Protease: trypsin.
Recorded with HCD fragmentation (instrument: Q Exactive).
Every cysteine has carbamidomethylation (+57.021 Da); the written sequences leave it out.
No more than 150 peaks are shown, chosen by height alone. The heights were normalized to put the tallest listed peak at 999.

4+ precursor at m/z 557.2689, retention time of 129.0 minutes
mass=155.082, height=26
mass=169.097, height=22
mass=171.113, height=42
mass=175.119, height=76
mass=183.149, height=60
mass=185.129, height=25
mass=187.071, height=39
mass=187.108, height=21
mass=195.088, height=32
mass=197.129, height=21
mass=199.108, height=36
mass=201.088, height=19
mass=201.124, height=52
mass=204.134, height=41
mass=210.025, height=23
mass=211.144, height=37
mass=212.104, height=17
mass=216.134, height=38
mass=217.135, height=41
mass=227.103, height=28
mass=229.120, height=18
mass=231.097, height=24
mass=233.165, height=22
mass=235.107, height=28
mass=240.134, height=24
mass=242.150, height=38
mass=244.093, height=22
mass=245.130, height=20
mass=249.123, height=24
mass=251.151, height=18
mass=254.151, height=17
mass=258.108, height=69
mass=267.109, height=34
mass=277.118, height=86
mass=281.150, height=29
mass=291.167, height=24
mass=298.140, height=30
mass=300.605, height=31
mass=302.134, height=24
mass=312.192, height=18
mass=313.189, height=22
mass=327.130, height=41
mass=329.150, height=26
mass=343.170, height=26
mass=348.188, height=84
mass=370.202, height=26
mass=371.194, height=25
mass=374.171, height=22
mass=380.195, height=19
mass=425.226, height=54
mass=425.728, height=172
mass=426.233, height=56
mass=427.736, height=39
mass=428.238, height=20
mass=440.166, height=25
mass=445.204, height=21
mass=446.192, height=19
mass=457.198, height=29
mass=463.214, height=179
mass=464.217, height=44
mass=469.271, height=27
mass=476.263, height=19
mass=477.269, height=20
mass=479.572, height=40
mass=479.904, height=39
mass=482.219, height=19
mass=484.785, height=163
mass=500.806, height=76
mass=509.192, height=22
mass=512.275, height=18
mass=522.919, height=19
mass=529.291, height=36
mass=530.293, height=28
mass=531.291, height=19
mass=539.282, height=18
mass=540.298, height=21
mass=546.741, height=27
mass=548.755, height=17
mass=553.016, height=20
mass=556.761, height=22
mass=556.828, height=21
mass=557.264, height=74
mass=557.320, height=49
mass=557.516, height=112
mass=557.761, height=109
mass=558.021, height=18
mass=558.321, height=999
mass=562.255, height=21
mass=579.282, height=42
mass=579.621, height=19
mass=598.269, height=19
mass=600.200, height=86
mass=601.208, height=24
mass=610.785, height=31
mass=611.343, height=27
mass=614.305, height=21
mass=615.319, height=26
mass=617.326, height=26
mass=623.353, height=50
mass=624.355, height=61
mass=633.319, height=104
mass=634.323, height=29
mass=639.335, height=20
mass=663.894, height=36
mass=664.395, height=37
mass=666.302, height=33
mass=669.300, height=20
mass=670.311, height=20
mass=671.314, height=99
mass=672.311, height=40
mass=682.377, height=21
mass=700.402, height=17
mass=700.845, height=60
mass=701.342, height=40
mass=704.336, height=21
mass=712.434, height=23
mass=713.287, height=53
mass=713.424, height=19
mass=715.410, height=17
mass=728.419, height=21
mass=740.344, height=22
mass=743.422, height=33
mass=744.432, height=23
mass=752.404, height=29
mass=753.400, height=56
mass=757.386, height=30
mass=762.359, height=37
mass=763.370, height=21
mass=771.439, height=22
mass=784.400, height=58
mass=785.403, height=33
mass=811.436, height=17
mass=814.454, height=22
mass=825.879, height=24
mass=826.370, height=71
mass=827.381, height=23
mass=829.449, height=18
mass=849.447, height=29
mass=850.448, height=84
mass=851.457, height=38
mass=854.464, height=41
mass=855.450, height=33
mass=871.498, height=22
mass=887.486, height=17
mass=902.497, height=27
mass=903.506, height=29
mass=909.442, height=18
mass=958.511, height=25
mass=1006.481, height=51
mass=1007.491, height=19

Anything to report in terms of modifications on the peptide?
Yes. To report: deamidation on N16.

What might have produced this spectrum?
HGMNCLLHEKPFEGIN[+0.9840]GSGK 0.99

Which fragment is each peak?
187.108 y2-NH3, 195.088 b2, 204.134 y2, 291.167 y3, 300.605 b5 2+, 348.188 y4, 374.171 int PFE, 380.195 int LHE, 440.166 b4, 445.204 y5-H2O, 446.192 y5-NH3, 463.214 y5, 464.217 y5 isotope, 482.219 b8 2+, 546.741 b9 2+, 553.016 precursor-NH3 4+, 557.264 precursor 4+, 557.516 precursor 4+ isotope, 600.200 b5, 601.208 b5 isotope, 610.785 b10 2+, 633.319 y7, 634.323 y7 isotope, 700.845 y13 2+, 701.342 y13 2+ isotope, 713.287 b6, 757.386 y14 2+, 762.359 y8, 825.879 b14 2+, 826.370 b7, 909.442 y9, 1006.481 y10, 1007.491 y10 isotope

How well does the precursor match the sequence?
Theory gives m/z 557.2662; the error is then +4.8 ppm.

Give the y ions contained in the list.
y2, y3, y4, y5, y7, y8, y9, y10, y13 and y14.